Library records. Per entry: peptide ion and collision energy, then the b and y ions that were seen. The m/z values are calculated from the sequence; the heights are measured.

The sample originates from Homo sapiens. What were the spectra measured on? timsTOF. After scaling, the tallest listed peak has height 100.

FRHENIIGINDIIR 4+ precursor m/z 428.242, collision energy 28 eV
* 288.203 -> 28 <y2>,
* 304.177 -> 22 <b2>,
* 342.664 -> 100 <b5++>,
* 399.206 -> 48 <b6++>,
* 401.287 -> 39 <y3>,
* 441.236 -> 25 <b3>,
* 484.259 -> 43 <b8++>,
* 516.314 -> 39 <y4>,
* 570.278 -> 16 <b4>,
* 597.823 -> 51 <b10++>,
* 630.357 -> 18 <y5>,
* 684.321 -> 45 <b5>,
* 797.405 -> 35 <b6>,
* 910.489 -> 16 <b7>,
* 967.511 -> 17 <b8>,
* 1080.595 -> 18 <b9>,
* 1535.833 -> 7 <b13>

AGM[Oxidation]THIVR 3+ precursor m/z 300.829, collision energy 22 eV
* 262.669 -> 35 <y4++>,
* 274.187 -> 61 <y2>,
* 386.710 -> 59 <y6++>,
* 387.271 -> 100 <y3>,
* 415.221 -> 66 <y7++>,
* 524.330 -> 50 <y4>,
* 625.378 -> 51 <y5>

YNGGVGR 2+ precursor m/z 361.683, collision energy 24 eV
* 232.140 -> 28 <y2>,
* 278.114 -> 7 <b2>,
* 331.209 -> 11 <y3>,
* 388.230 -> 16 <y4>,
* 445.252 -> 100 <y5>,
* 559.295 -> 58 <y6>

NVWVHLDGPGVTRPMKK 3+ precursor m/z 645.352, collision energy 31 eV
* 275.208 -> 31 <y2>,
* 400.198 -> 48 <b3>,
* 499.266 -> 41 <b4>,
* 636.325 -> 25 <b5>,
* 649.866 -> 46 <y12++>,
* 659.402 -> 33 <y5>,
* 718.396 -> 56 <y13++>,
* 760.450 -> 44 <y6>,
* 767.930 -> 100 <y14++>,
* 860.969 -> 61 <y15++>,
* 864.436 -> 39 <b7>,
* 894.472 -> 45 <b16++>,
* 910.504 -> 21 <y16++>,
* 1070.614 -> 21 <y10>

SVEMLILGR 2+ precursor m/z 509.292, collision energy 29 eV
* 316.150 -> 50 <b3>,
* 345.224 -> 31 <y3>,
* 458.309 -> 50 <y4>,
* 560.275 -> 25 <b5>,
* 571.393 -> 95 <y5>,
* 673.359 -> 66 <b6>,
* 702.433 -> 43 <y6>,
* 831.476 -> 100 <y7>

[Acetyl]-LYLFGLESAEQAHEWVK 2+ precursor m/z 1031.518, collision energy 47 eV
* 319.165 -> 66 <b2>,
* 432.249 -> 100 <b3>,
* 432.261 -> 96 <y3>,
* 561.303 -> 56 <y4>,
* 636.339 -> 79 <b5>,
* 698.362 -> 41 <y5>,
* 769.399 -> 90 <y6>,
* 1026.500 -> 81 <y8>,
* 1097.537 -> 77 <y9>,
* 1184.569 -> 43 <y10>,
* 1313.612 -> 37 <y11>,
* 1630.786 -> 45 <y14>

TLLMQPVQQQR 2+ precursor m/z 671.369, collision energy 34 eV
* 215.139 -> 26 <b2>,
* 303.178 -> 79 <y2>,
* 328.223 -> 26 <b3>,
* 431.236 -> 27 <y3>,
* 459.264 -> 52 <b4>,
* 559.295 -> 29 <y4>,
* 587.322 -> 25 <b5>,
* 658.363 -> 19 <y5>,
* 755.416 -> 100 <y6>,
* 883.474 -> 34 <y7>,
* 1014.515 -> 35 <y8>,
* 1127.599 -> 21 <y9>,
* 1167.619 -> 29 <b10>

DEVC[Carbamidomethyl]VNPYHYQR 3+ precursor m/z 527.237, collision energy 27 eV
* 245.077 -> 100 <b2>,
* 302.154 -> 53 <y4++>,
* 303.178 -> 35 <y2>,
* 383.685 -> 37 <y5++>,
* 432.212 -> 53 <y6++>,
* 466.241 -> 34 <y3>,
* 489.233 -> 60 <y7++>,
* 538.767 -> 53 <y8++>,
* 603.244 -> 12 <b5>,
* 603.300 -> 64 <y4>,
* 618.783 -> 98 <y9++>,
* 639.266 -> 25 <b10++>,
* 668.317 -> 70 <y10++>,
* 766.363 -> 17 <y5>,
* 863.416 -> 23 <y6>,
* 977.459 -> 37 <y7>,
* 1076.527 -> 34 <y8>